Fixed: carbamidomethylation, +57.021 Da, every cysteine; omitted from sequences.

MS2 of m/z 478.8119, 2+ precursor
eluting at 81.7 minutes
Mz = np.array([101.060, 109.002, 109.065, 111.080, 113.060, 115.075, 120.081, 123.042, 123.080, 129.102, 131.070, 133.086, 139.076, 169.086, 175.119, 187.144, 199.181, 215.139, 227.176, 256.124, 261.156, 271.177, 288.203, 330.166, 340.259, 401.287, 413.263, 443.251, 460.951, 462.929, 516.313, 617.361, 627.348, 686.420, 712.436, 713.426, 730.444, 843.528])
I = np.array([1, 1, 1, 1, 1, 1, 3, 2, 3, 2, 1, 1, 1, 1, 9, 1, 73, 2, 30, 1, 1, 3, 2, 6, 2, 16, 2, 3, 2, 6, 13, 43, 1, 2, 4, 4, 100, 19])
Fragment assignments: {"y1 +R": 175.119, "y2 +I": 288.203, "y3 +I": 401.287, "y4 +D": 516.313, "y5 +T": 617.361, "y6 +L": 730.444, "y7 +L": 843.528, "b2 +IL": 227.176, "b3 +L": 340.259, "y2-NH3": 271.177, "y6-H2O": 712.436, "y6-NH3": 713.426, "y7-H2O++": 413.263, "a2": 199.181, "int(LT-CO)": 187.144, "int(LT)": 215.139, "int(LTD)": 330.166, "int(LLTD)": 443.251}
Peptide: ILLTDIIR [good]; or LLLTDLLR [speculative]
Mods: none
Molecular formula: C44H81N11O12
Theoretical neutral mass: 955.6066 Da
Precursor error: +2.7 ppm
Explained intensity: 90%
Cleavages seen: 7 of 7

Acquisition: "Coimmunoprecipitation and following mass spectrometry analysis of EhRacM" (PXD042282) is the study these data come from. Material from Entamoeba histolytica HM-1:IMSS was analysed. Recorded for this sample: strain: HM-1:IMSS; material: trophozoites; genotype: HA-EhRacM overexpression; treatment: DSP crosslinking; medium: BIS medium; extract: anti-HA co-immunoprecipitation eluate. The digestion used trypsin. The spectra were recorded on Orbitrap Fusion Lumos.